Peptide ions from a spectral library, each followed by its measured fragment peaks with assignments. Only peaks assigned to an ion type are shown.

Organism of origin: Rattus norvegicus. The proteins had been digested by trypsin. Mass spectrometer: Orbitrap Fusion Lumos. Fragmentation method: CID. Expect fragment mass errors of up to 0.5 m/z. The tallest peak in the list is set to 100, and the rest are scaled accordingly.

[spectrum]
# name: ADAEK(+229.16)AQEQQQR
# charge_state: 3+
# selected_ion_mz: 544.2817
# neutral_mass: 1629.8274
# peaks
Ion at 303.21, int. 18 "y2"
Ion at 372.77, int. 29 "b5 2+"
Ion at 387.05, int. 12 "b4"
Ion at 408.06, int. 41 "b6 2+"
Ion at 431.27, int. 26 "y3"
Ion at 444.25, int. 10 "y7 2+"
Ion at 472.28, int. 65 "b7 2+"
Ion at 482.43, int. 47 "y10 3+"
Ion at 536.71, int. 28 "b8 2+"
Ion at 538.28, int. 64 "prec-H2O 3+"
Ion at 559.25, int. 44 "y4"
Ion at 600.77, int. 14 "b9 2+"
Ion at 622.90, int. 47 "y8 2+"
Ion at 664.98, int. 17 "b10 2+"
Ion at 671.30, int. 11 "y5-NH3"
Ion at 687.48, int. 26 "y9 2+"
Ion at 688.27, int. 100 "y5"
Ion at 689.21, int. 31 "y5 M+1"
Ion at 722.90, int. 11 "y10 2+"
Ion at 744.40, int. 14 "b5"
Ion at 815.41, int. 23 "b6"
Ion at 816.39, int. 49 "y6"
Ion at 887.46, int. 24 "y7"
Confidence: high